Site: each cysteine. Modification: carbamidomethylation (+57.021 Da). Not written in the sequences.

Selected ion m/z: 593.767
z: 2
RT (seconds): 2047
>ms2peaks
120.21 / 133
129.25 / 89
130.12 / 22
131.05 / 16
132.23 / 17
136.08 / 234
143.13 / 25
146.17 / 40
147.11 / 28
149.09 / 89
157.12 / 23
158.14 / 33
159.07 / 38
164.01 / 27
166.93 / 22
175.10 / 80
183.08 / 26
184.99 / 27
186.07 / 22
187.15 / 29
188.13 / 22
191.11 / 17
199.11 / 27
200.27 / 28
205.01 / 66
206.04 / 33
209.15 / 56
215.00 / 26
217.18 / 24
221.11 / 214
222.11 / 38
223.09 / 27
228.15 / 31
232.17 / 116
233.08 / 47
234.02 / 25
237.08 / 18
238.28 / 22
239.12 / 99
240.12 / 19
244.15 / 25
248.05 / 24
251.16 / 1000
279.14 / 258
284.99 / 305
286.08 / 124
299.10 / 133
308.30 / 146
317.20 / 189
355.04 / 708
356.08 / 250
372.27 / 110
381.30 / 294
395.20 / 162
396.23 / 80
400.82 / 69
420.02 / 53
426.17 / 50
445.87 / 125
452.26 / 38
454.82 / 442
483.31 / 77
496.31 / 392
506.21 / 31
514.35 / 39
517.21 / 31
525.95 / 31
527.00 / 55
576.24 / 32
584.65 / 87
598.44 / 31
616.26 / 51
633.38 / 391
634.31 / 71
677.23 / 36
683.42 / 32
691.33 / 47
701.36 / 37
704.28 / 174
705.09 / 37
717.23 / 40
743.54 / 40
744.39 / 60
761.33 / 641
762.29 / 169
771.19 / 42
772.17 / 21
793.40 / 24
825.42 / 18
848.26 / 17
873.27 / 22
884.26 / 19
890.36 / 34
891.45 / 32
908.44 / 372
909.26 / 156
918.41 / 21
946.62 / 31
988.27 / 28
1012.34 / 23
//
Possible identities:
  DYFGAHTYGR (prob. 0.99)
Chemical formula: C54H71N15O16 | Matched intensity: 61% | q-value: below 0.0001 | Organism: Mycolicibacterium smegmatis | Measured neutral mass: 1185.519 Da
Fragment matches: immonium F = 120.21 | immonium Y = 136.08 | y1-H2O = 157.12 | y1-NH3 = 158.14 | y1 = 175.10 | y2 = 232.17 | a2 = 251.16 | b2 = 279.14 | y5-H2O++ = 308.30 | y5++ = 317.20 | y7-H2O++ = 372.27 | y7++ = 381.30 | y3 = 395.20 | b3 = 426.17 | y8-H2O++ = 445.87 | y8++ = 454.82 | b4 = 483.31 | y4 = 496.31 | parent-H2O++ = 584.65 | y5-NH3 = 616.26 | y5 = 633.38 | y5 isotope = 634.31 | b6 = 691.33 | y6 = 704.28 | y6 isotope = 705.09 | y7-NH3 = 744.39 | y7 = 761.33 | y7 isotope = 762.29 | y8-H2O = 890.36 | y8 = 908.44 | y8 isotope = 909.26 | b9 = 1012.34

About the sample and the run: The specimen is from Mycolicibacterium smegmatis. Experimental condition: material: whole cells; medium: Middlebrook 7H9; time: mid-exponential phase (OD600 0.8); genotype: nagA deletion mutant. The peptides result from digestion with trypsin. The mass spectrometer was Orbitrap Fusion. The fragment scans are low resolution (about ±0.5 m/z).